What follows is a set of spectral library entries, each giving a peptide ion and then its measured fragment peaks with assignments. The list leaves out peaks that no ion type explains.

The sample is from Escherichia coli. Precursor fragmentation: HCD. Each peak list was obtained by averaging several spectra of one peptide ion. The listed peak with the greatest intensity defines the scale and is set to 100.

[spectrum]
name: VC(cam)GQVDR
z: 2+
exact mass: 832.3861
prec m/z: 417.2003
mz        height    Ion
-----------------------------
101.072   2         Imm-Q
133.043   12        Imm-C(cam)
158.092   6         y1-NH3
175.119   63        y1
186.087   8         internal GQ
218.060   5         internal C(cam)G
232.112   13        a2
260.106   16        b2
273.119   4         y2-NH3
290.146   7         y2
317.128   7         b3
346.118   6         internal C(cam)GQ
358.660   5         y6-H2O++
367.666   12        y6++
368.173   7         y6++ iso1
372.188   4         y3-NH3
389.215   11        y3
500.247   3         y4-NH3
517.274   10        y4
557.267   5         y5-NH3
574.295   100       y5
575.307   37        y5 iso1
717.302   5         y6-NH3
734.326   64        y6
How sure: 99%